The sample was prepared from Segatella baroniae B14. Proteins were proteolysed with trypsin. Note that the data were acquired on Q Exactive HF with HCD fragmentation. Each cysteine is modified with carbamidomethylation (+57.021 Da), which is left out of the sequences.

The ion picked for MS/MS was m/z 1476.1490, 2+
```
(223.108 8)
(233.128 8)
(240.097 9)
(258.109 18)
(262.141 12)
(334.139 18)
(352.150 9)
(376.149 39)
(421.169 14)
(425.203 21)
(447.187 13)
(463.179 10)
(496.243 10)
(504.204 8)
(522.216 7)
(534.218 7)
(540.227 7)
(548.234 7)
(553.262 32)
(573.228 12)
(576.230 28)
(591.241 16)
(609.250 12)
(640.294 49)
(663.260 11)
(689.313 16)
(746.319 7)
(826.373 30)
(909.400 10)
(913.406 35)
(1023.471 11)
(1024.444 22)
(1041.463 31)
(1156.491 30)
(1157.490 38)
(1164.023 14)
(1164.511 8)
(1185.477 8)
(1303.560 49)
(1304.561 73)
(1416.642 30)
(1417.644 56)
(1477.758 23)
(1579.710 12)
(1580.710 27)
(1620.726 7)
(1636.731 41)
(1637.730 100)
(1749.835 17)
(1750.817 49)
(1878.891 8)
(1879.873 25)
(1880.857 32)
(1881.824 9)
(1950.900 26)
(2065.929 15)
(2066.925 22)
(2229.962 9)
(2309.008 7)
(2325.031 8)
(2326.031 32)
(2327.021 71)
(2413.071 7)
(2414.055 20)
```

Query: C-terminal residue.
Lysine [K].

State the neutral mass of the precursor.
2950.283 Da, the result of (m/z minus 1.00728) times 2.

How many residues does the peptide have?
Residues: 26.

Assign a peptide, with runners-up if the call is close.
STSYTSPYDAELGYIFDQSWSGAYDK - very strong

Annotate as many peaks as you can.
258.109 b3-H2O+, 262.141 y2+, 334.139 internal TSY-H2O, 352.150 internal TSY, 376.149 internal PYD, 421.169 b4-H2O+, 425.203 y3+, 447.187 internal PYDA, 463.179 internal SPYD, 496.243 y4+, 522.216 b5-H2O+, 540.227 b5+, 553.262 y5+, 576.230 internal PYDAE, 609.250 b6-H2O+, 640.294 y6+, 689.313 internal PYDAEL, 826.373 y7+, 913.406 y8+, 1024.444 y9-NH3+, 1041.463 y9+, 1156.491 y10+, 1157.490 y10+ iso1, 1303.560 y11+, 1304.561 y11+ iso1, 1416.642 y12+, 1579.710 y13+, 1636.731 y14+, 2325.031 y20+